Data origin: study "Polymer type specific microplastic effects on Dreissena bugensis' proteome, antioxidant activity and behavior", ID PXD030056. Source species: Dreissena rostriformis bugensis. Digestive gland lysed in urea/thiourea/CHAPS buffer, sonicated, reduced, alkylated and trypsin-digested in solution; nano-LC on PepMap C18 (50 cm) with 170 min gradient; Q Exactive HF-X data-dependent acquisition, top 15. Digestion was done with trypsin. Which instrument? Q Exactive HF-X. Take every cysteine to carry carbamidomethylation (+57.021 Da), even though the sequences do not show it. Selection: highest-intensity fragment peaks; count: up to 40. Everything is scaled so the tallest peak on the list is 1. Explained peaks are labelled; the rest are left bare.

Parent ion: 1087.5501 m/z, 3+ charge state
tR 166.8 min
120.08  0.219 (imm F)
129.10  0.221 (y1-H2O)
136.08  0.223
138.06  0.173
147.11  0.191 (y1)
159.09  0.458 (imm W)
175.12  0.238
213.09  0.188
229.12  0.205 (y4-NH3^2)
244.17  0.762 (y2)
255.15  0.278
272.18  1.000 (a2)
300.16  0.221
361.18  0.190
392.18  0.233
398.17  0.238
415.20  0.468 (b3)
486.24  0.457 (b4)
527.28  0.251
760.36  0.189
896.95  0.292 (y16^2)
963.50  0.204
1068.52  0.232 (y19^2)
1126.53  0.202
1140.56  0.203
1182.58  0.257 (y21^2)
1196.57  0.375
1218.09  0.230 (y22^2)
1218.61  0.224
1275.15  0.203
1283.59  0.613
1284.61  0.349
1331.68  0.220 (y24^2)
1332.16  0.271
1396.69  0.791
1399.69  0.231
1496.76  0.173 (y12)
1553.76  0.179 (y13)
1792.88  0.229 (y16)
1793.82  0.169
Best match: WIDAINLALDNTQPAAGKDWIMTTFTEPK
Reliability: 0.90
Precursor mass error: +1.9 ppm
Intensity explained: 48%
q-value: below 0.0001
From protein: Guanine nucleotide exchange factor VAV2 (DPMN_146761, A0A9D4F6F7)
Measured neutral mass: 3259.628 Da